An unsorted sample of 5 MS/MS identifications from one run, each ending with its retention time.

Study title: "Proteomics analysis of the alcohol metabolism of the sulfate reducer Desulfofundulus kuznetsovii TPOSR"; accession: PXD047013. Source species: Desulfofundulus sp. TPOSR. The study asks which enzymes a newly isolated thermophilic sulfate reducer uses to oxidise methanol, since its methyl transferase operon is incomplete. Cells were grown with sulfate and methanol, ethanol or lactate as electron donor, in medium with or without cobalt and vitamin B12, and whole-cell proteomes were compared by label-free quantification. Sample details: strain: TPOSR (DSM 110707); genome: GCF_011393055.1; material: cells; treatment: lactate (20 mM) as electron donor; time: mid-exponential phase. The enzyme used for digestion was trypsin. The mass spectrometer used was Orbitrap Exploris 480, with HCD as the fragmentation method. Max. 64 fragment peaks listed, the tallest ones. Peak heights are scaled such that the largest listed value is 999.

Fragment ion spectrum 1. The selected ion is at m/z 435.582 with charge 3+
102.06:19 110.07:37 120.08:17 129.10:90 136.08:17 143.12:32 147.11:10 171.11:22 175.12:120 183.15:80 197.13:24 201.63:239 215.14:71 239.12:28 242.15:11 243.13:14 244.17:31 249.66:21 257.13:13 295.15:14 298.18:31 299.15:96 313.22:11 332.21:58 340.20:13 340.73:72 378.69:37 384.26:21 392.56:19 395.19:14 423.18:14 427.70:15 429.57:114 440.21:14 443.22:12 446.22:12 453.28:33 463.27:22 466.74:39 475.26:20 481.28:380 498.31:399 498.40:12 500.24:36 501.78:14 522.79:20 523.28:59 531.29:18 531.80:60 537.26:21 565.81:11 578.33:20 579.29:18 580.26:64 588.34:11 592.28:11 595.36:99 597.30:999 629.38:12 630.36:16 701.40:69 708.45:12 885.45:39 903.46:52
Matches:
* KLAANPIPGMHR (firm, 99%)
Assignments:
175.12	y1
443.22	y3
500.24	y4
597.30	y5
299.15	y5++
313.22	b3
384.26	b4
498.31	b5
249.66	b5++
595.36	b6
298.18	b6++
565.81	b11++
295.15	y2-NH3
580.26	y5-NH3
481.28	b5-NH3
578.33	b6-NH3
257.13	int. AAN
423.18	int. PGMH
110.07	H immonium
RT: 15.8 min

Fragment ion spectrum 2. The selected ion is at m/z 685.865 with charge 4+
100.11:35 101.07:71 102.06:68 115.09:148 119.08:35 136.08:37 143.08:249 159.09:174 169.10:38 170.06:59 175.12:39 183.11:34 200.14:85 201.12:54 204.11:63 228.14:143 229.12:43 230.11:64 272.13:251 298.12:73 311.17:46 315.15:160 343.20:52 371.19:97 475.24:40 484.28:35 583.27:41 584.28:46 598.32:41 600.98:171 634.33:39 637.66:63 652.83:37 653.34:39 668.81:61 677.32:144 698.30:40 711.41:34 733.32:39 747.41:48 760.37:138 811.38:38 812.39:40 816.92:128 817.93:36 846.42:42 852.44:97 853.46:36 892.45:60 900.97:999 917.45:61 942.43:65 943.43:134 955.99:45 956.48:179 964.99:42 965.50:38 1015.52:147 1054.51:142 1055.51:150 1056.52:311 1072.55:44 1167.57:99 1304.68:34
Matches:
* AAEVLNLTQPAISQHIHALEEHYR (firm, 99%)
Assignments:
175.12	y1
475.24	y3
733.32	y5
846.42	y6
917.45	y7
1054.51	y8
652.83	y10++
760.37	y12++
816.92	y13++
852.44	y14++
900.97	y15++
600.98	y15+++
964.99	y16++
1015.52	y17++
143.08	b2
272.13	b3
371.19	b4
484.28	b5
598.32	b6
711.41	b7
892.45	y15-NH3++
955.99	y16-H2O++
956.48	y16-NH3++
115.09	a2
343.20	a4
169.10	int. PA
183.11	int. IS-H2O
200.14	int. LN-CO
201.12	int. IS
228.14	int. LN
230.11	int. TQ
634.33	int. PAISQH
101.07	Q immonium
102.06	E immonium
136.08	Y immonium
653.34	y10++ 13C
1055.51	y8 13C
RT: 33.2 min

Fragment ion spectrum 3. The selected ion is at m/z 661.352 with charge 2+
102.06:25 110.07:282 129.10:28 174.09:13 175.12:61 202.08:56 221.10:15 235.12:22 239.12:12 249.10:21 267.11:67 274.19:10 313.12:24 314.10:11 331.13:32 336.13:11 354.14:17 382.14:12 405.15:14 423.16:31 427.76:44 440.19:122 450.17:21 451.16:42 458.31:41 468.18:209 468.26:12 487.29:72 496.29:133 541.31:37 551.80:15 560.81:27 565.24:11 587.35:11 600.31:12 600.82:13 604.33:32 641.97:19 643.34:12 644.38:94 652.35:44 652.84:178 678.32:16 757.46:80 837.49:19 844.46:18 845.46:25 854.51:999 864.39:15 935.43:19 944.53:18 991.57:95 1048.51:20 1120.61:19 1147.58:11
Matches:
* NSEHPLGEAIVR (firm, 99%)
Assignments:
175.12	y1
274.19	y2
458.31	y4
587.35	y5
644.38	y6
757.46	y7
854.51	y8
427.76	y8++
991.57	y9
496.29	y9++
1120.61	y10
560.81	y10++
604.33	y11++
202.08	b2
331.13	b3
468.18	b4
565.24	b5
678.32	b6
864.39	b8
935.43	b9
1048.51	b10
1147.58	b11
487.29	y9-H2O++
551.80	y10-H2O++
313.12	b3-H2O
314.10	b3-NH3
450.17	b4-H2O
451.16	b4-NH3
174.09	a2
440.19	a4
652.35	p-H2O++
652.84	p-NH3++
235.12	int. HP
239.12	int. EH-CO
249.10	int. EH-H2O
267.11	int. EH
336.13	int. SEH-H2O
354.14	int. SEH
102.06	E immonium
110.07	H immonium
RT: 16.6 min

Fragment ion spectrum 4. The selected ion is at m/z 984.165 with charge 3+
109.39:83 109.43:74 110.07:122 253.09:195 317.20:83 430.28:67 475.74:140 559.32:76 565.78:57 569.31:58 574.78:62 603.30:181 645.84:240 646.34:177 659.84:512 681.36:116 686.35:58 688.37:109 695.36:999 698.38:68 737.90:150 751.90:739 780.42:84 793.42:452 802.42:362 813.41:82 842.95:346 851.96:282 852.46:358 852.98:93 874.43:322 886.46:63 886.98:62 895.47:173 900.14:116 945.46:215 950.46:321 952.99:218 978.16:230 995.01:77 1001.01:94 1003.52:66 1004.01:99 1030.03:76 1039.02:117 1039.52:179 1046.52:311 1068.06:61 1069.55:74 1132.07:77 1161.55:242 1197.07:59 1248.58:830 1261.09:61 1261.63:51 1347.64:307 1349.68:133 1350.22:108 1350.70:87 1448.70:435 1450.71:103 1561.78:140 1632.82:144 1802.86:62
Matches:
* HDKRFEHPTGIAITVSDTAGEEEIAAR (firm, 99%)
Assignments:
317.20	y3
430.28	y4
559.32	y5
688.37	y6
874.43	y8
945.46	y9
1046.52	y10
1161.55	y11
1248.58	y12
1347.64	y13
1448.70	y14
1561.78	y15
1632.82	y16
1001.01	y20++
1069.55	y21++
1349.68	y25++
900.14	y25+++
253.09	b2
813.41	b6
950.46	b7
475.74	b7++
574.78	b9++
603.30	b10++
659.84	b11++
695.36	b12++
751.90	b13++
802.42	b14++
851.96	b15++
895.47	b16++
952.99	b17++
1003.52	b18++
1039.02	b19++
1132.07	b21++
1261.09	b23++
565.78	b9-H2O++
686.35	b12-H2O++
793.42	b14-H2O++
842.95	b15-H2O++
886.46	b16-H2O++
995.01	b18-NH3++
1030.03	b19-H2O++
978.16	p-H2O+++
110.07	H immonium
852.46	b15++ 13C
1039.52	b19++ 13C
RT: 24.0 min

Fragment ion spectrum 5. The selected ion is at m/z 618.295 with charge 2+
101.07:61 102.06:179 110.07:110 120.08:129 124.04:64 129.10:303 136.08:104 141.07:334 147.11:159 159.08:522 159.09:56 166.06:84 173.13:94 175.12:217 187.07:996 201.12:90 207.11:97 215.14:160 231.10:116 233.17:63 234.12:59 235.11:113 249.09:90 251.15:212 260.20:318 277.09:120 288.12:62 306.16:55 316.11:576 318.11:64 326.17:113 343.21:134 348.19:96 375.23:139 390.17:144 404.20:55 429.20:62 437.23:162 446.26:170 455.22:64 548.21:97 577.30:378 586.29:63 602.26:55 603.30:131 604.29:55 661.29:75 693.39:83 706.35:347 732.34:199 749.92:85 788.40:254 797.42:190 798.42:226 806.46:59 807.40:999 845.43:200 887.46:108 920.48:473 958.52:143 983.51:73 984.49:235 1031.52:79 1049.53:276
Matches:
* GEELTEMADLK (firm, 99%)
Assignments:
147.11	y1
260.20	y2
375.23	y3
446.26	y4
577.30	y5
706.35	y6
807.40	y7
404.20	y7++
920.48	y8
1049.53	y9
187.07	b2
316.11	b3
429.20	b4
129.10	y1-H2O
1031.52	y9-H2O
159.08	a2
288.12	a3
215.14	int. LT
231.10	int. TE
318.11	int. MAD
102.06	E immonium
RT: 27.4 min